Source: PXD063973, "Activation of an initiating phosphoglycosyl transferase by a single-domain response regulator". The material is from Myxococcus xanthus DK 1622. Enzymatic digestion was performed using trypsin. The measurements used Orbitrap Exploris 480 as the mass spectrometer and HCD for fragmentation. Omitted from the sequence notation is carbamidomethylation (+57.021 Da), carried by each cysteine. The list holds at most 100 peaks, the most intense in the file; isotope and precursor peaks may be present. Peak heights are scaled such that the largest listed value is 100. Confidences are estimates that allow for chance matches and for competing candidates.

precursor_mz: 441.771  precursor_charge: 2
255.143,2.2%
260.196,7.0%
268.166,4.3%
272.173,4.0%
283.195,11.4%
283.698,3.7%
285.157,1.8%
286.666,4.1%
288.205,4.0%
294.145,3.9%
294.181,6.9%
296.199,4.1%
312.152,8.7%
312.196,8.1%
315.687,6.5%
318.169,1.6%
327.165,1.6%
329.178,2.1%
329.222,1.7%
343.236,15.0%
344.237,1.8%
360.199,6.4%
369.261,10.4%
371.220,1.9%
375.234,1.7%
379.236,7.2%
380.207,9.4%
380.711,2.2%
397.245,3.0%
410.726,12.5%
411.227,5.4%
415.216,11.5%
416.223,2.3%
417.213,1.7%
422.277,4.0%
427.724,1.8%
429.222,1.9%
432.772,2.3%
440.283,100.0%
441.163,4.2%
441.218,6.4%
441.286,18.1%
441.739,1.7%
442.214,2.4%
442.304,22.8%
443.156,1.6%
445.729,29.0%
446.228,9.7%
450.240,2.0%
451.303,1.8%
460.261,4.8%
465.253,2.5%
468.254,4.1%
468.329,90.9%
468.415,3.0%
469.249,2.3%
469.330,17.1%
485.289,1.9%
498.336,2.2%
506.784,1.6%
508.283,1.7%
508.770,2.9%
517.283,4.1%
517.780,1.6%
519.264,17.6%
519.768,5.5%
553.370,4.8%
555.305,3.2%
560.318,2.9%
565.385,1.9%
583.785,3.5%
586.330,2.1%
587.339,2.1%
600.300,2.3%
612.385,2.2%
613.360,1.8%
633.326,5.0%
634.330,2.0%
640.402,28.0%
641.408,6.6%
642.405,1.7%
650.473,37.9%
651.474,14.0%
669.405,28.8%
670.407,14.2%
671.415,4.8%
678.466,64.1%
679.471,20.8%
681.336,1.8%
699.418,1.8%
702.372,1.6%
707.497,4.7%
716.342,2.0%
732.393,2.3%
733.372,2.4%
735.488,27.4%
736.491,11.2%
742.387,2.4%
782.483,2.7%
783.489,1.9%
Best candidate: RIVVPLGE
Probability: 90%
Molecular formula: C40H71N11O11
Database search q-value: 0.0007
From protein: FHA domain/TonB domain protein (MXAN_4867, Q1D2U8)
Organism: Myxococcus xanthus
Neutral mass: 881.527 Da
Termini: one end was not made by the enzyme
Order taken from the database: R1-I2
Peak assignments: 468.33 = b4; 678.47 = b6; 650.47 = a6; 735.49 = b7; 679.47 = b6 isotope; 469.33 = b4 isotope; 651.47 = a6 isotope; 415.22 = y4; 283.20 = b5 2+; 736.49 = b7 isotope; 369.26 = b3; 707.50 = a7; 268.17 = internal PLG; 296.20 = internal VVP; 283.70 = b5 2+ isotope; 432.77 = precursor-H2O 2+; 416.22 = y4 isotope; 565.39 = b5; 613.36 = y6; 451.30 = b4-NH3; 318.17 = y3